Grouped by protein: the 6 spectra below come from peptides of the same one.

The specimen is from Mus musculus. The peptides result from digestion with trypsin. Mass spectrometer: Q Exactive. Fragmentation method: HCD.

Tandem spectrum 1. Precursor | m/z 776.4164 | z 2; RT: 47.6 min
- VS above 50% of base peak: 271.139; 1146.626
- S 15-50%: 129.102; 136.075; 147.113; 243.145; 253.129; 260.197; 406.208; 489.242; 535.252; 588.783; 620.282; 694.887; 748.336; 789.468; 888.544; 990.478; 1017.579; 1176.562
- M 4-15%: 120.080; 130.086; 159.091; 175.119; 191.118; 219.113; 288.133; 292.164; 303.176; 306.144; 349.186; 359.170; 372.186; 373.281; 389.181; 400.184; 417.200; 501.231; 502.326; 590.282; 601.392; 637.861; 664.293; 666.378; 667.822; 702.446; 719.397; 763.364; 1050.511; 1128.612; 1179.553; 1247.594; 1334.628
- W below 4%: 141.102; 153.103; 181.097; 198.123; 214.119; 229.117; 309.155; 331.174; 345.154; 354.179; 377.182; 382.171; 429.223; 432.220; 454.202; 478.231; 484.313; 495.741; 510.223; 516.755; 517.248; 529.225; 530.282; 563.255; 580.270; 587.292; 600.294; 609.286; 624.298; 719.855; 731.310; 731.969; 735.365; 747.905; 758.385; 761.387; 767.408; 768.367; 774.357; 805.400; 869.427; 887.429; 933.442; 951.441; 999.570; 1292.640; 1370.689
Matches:
1. YK[GG]EEVSTVELIK (confidence 99%)
Matched peaks: y1-H2O+ 129.10, y1-NH3+ 130.09, Imm-Y 136.08, y1+ 147.11, internal EV 229.12, y2+ 260.20, internal K[GG]E-H2O 354.18, internal K[GG]E 372.19, y3+ 373.28, b2-NH3+ 389.18, b2+ 406.21, internal EVST 417.20, y4-H2O+ 484.31, internal K[GG]EE 501.23, y4+ 502.33, b8-H2O++ 516.76, b3-H2O+ 517.25, b3+ 535.25, b9++ 590.28, y5+ 601.39, b4+ 664.29, y11++ 694.89, y6+ 702.45, a5+ 735.37, b5+ 763.36, parent-H2O++ 767.41, y7+ 789.47, y8+ 888.54, b7-H2O+ 933.44, b7+ 951.44, y9-H2O+ 999.57, y9+ 1017.58, b8+ 1050.51, y10-H2O+ 1128.61, y10+ 1146.63, b9+ 1179.55, b10+ 1292.64

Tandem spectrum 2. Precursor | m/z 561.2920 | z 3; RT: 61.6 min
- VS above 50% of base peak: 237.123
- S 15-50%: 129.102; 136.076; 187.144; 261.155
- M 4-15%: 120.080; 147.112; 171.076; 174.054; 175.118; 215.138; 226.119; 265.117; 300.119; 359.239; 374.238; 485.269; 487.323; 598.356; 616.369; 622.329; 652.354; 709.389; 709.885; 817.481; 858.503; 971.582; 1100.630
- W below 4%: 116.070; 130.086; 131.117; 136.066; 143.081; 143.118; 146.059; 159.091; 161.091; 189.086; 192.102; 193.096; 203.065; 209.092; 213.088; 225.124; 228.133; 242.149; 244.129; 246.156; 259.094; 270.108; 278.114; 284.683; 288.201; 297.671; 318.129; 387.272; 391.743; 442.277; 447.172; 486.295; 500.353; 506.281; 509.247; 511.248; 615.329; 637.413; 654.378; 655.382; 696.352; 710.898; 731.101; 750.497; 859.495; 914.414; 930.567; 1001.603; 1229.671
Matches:
1. TYSTEELK[GG]ELLNK (confidence 99%)
Matched peaks: y1-H2O+ 129.10, y1-NH3+ 130.09, Imm-Y 136.08, y1+ 147.11, internal ST-CO 161.09, internal ST-H2O 171.08, internal ST 189.09, internal LN 228.13, a2+ 237.12, y2-NH3+ 244.13, internal EE 259.09, y2+ 261.16, b2+ 265.12, internal STE-H2O 300.12, internal STE 318.13, y3+ 374.24, internal STEE 447.17, internal ELK[GG] 485.27, y7++ 486.30, y4+ 487.32, y5-H2O+ 598.36, y9++ 615.33, y5+ 616.37, y11++ 709.39, y11++ isotope 709.89, y6+ 858.50, y7+ 971.58, y8+ 1100.63, y9+ 1229.67

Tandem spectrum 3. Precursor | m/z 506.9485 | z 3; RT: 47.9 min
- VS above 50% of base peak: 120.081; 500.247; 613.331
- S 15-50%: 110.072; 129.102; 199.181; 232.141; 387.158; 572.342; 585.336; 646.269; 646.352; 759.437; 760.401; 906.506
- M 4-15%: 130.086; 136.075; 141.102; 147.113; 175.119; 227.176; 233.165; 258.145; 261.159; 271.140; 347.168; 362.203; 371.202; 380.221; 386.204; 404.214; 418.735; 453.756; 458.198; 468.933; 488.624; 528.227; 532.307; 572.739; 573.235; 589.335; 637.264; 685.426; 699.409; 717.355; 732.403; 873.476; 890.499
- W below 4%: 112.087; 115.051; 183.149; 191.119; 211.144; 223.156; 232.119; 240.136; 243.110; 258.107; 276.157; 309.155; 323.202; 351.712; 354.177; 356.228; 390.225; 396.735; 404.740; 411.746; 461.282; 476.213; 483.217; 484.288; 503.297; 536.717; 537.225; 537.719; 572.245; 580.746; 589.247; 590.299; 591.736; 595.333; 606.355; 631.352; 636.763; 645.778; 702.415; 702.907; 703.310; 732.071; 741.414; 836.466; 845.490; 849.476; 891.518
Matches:
1. RDDLLFLK[GG]QEK (confidence 99%)
Matched peaks: Imm-R-NH3 112.09, Imm-F 120.08, y1-H2O+ 129.10, y1-NH3+ 130.09, y1+ 147.11, internal LL-CO 199.18, internal LL 227.18, internal LF-CO 233.17, internal QE 258.11, y2-H2O+ 258.15, internal LF 261.16, y2+ 276.16, internal LK[GG] 356.23, internal K[GG]Q 371.20, y5++ 380.22, y3-H2O+ 386.20, b3+ 387.16, y3+ 404.21, y6++ 453.76, b4-NH3+ 483.22, internal LK[GG]Q 484.29, b4+ 500.25, internal FLK[GG] 503.30, a5+ 585.34, b5+ 613.33, internal FLK[GG]Q 631.35, y4+ 646.35, a6+ 732.40, y5+ 759.44, b6+ 760.40, a7+ 845.49, b7+ 873.48, y6+ 906.51

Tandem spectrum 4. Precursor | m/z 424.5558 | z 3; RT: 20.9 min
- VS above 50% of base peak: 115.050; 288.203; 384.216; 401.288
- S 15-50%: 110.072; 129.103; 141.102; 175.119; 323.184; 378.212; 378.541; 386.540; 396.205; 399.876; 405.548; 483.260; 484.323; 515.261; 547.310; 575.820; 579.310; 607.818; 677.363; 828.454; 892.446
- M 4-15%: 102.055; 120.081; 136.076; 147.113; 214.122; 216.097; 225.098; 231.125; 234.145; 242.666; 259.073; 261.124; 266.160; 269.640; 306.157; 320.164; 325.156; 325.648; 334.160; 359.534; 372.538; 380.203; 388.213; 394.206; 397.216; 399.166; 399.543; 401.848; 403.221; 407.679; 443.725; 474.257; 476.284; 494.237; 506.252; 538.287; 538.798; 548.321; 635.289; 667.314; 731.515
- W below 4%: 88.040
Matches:
1. K[GG]HSQEM[Oxidation]ILR (confidence 99%)
Matched peaks: Imm-E 102.06, Imm-H 110.07, y1+ 175.12, y2+ 288.20, b2+ 380.20, y6-H2O++ 394.21, y3+ 401.29, y6++ 403.22, y8-CH4SO++ 483.26, y4-CH4SO+ 484.32, y8-H2O++ 506.25, y8++ 515.26, y4+ 548.32, y5+ 677.36, y7-CH4SO+ 828.45, y7+ 892.45

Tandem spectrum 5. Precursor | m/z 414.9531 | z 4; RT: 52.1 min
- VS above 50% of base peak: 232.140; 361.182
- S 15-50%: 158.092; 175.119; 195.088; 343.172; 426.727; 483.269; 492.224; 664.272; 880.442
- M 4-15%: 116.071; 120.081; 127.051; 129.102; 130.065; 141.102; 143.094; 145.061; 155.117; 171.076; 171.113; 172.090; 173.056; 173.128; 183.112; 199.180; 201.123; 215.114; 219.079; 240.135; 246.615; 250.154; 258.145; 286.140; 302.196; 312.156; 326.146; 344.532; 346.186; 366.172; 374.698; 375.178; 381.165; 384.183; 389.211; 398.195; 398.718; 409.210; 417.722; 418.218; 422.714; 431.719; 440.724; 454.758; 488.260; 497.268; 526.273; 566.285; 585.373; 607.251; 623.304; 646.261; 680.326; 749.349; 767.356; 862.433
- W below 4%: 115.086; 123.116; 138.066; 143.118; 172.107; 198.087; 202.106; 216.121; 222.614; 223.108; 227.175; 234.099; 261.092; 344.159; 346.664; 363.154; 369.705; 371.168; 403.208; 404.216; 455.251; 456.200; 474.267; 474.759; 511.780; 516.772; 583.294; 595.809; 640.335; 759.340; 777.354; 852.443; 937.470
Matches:
1. HGWK[GG]GSLLGDMEGR (confidence 99%)
Matched peaks: internal GS-H2O 127.05, internal LG-CO 143.12, internal GS 145.06, y1-NH3+ 158.09, internal LG 171.11, y3-H2O++ 172.09, internal GD 173.06, internal SL-CO 173.13, y1+ 175.12, internal SL-H2O 183.11, b2+ 195.09, internal LL-CO 199.18, internal SL 201.12, y2-NH3+ 215.11, internal LL 227.18, y2+ 232.14, internal GSL-H2O 240.14, y4++ 246.62, internal GSL 258.15, internal ME 261.09, internal LGD 286.14, b4++ 312.16, y3-H2O+ 343.17, y3-NH3+ 344.16, y3+ 361.18, b3-H2O+ 363.15, b6-H2O++ 375.18, b3+ 381.17, b6++ 384.18, b7-H2O++ 431.72, b7++ 440.72, b8-H2O++ 488.26, y4+ 492.22, b8++ 497.27, b9-H2O++ 516.77, b10++ 583.29, y5+ 607.25, b4+ 623.30, y6-H2O+ 646.26, y6+ 664.27, b5+ 680.33, b6-H2O+ 749.35, y7-H2O+ 759.34, b6+ 767.36, y7+ 777.35, a7+ 852.44, b7-H2O+ 862.43, b7+ 880.44

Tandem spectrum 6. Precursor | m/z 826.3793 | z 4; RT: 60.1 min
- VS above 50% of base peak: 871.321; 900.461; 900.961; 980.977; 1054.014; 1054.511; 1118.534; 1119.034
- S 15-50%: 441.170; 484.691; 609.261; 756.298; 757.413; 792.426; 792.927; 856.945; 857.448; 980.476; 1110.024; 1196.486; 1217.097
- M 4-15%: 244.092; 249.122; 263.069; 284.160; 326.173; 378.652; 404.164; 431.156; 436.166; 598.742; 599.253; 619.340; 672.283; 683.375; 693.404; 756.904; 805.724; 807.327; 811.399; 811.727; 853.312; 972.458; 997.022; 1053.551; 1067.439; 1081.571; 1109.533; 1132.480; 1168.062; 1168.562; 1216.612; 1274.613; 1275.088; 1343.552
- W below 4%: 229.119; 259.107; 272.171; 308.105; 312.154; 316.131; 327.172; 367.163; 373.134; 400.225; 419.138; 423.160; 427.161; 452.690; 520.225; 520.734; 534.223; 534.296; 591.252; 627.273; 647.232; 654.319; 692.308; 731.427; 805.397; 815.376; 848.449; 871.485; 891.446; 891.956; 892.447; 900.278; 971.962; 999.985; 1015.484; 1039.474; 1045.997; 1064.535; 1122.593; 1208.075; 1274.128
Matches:
1. SHTDPAM[Oxidation]DPVEFC[Carbamidomethyl]SEAFQRPYQYLK[GG]R (confidence 99%)
Matched peaks: internal VE 229.12, internal M[Oxidation]D 263.07, internal FC[Carbamidomethyl] 308.11, internal DPV 312.15, internal PAM[Oxidation] 316.13, b7++ 378.65, y2-NH3+ 400.23, b4-H2O+ 423.16, b8-H2O++ 427.16, internal DPAM[Oxidation] 431.16, b8++ 436.17, b4+ 441.17, b9++ 484.69, b10++ 534.22, b6-H2O+ 591.25, b11++ 598.74, b6+ 609.26, y8++ 619.34, b12++ 672.28, y9++ 683.38, y4+ 693.40, b7+ 756.30, y10++ 756.90, y10++ isotope 757.41, y11++ 792.43, y11++ isotope 792.93, b8-CH4SO+ 807.33, y18+++ 811.40, y18+++ isotope 811.73, b8-H2O+ 853.31, y12++ 856.95, y12++ isotope 857.45, b8+ 871.32, y13-H2O++ 891.45, y13-NH3++ 891.96, y13++ 900.46, y13++ isotope 900.96, y14-NH3++ 971.96, y14-NH3++ isotope 972.46, y14++ 980.48, y14++ isotope 980.98, y15++ 1054.01, y15++ isotope 1054.51, y7-NH3+ 1064.54, b10+ 1067.44, y7+ 1081.57, y16-H2O++ 1109.53, y16-NH3++ 1110.02, y16++ 1118.53, y16++ isotope 1119.03, b11-CH4SO+ 1132.48, y17++ 1168.06, y17++ isotope 1168.56, b11+ 1196.49, y18-NH3++ 1208.08, b12+ 1343.55

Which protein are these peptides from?
E3 ubiquitin-protein ligase RNF213 (Rnf213, E9Q555).